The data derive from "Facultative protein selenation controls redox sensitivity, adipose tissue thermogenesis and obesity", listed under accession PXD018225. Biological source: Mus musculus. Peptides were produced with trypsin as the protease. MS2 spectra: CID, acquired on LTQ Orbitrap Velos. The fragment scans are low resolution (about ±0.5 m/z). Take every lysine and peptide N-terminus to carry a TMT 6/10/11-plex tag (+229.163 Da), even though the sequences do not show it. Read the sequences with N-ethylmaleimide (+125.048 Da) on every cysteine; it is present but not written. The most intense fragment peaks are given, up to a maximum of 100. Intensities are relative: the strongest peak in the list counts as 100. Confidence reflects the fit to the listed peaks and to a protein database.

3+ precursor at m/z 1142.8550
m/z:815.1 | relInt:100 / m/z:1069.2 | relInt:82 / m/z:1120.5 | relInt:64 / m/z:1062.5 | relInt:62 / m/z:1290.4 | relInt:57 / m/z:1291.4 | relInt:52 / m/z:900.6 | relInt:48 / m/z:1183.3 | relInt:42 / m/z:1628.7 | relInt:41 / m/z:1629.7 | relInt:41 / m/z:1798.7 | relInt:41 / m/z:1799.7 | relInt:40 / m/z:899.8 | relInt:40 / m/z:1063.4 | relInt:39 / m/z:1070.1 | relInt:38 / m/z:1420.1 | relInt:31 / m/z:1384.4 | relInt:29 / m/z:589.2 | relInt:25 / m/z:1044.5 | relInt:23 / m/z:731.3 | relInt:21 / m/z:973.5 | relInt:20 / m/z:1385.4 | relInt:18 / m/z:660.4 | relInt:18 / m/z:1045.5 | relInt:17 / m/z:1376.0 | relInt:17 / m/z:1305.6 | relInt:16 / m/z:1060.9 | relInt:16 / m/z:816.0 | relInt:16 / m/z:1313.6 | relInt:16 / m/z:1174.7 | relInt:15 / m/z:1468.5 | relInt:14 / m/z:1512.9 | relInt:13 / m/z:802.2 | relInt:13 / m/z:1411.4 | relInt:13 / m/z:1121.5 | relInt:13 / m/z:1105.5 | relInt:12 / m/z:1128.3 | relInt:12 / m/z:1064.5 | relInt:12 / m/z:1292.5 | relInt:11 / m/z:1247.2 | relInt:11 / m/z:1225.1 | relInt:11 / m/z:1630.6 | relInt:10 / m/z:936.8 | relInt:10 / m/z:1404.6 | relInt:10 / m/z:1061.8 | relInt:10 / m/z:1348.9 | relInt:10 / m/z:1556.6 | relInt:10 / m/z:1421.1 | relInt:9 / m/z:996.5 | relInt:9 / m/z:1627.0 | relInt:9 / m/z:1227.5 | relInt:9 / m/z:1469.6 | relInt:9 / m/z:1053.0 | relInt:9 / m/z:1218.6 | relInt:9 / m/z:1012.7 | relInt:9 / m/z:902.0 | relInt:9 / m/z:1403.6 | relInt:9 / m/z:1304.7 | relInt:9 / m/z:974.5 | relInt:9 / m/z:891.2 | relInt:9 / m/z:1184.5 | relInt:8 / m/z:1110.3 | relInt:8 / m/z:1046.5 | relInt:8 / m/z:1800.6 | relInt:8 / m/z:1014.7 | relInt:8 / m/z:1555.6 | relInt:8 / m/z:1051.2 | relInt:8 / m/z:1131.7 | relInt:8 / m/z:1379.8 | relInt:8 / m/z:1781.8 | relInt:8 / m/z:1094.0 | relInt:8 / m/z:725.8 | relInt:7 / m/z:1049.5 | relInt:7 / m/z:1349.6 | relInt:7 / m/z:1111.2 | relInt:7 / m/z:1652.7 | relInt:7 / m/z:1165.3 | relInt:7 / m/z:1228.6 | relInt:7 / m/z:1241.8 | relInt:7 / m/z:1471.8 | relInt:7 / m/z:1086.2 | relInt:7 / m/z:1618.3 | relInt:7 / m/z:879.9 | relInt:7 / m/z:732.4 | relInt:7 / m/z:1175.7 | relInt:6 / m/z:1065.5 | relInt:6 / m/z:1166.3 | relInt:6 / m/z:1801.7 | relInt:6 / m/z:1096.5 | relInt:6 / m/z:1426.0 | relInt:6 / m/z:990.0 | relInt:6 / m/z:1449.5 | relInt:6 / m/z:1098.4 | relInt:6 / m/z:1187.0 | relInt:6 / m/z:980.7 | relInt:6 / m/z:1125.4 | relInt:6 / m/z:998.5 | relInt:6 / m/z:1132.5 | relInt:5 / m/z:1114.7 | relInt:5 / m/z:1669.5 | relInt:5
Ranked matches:
1) TGLDDLEASSSYSNEPQLCPYAAAGECR [almost certain, 99%]
Formula: C142[13C]4H221N36[15N]O54S2; Calculated mass: 3425.5231 Da; Cleavages seen: 17 of 27; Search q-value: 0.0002; Protein match: E3 ubiquitin-protein ligase makorin-2 (Mkrn2, Q9ERV1); Location: 153-180; Organism: Mus musculus; Measured neutral mass: 3425.543 Da; Order not fixed by the main ion series: T1-E7, P16-Q17, P20-Y21, G25-E26
Peaks accounted for: y4 (589.2); y5 (660.4); y6 (731.3); y6 13C (732.4); y7 (802.2); y13++ (815.1); y14++ (879.9); b15++ (899.8); y15++ (936.8); b7 (973.5); b7 13C (974.5); b17++ (1012.7); b8 (1044.5); b8 13C (1045.5); y9 (1062.5); y9 13C (1063.4); b18++ (1069.2); y18++ (1105.5); b19++ (1183.3); b10 (1218.6); y21++ (1227.5); y10 (1290.4); y10 13C (1291.4); b11 (1305.6); b22++ or y23++ (1348.9); b23++ (1384.4); y11 (1403.6); b24++ (1420.1); b12 (1468.5); b12 13C (1469.6); b26++ (1512.9); b27++ (1627.0); y13 (1628.7); y13 13C (1629.7); b14-NH3 (1652.7); b15-NH3 (1781.8); b15 (1798.7); b15 13C (1799.7)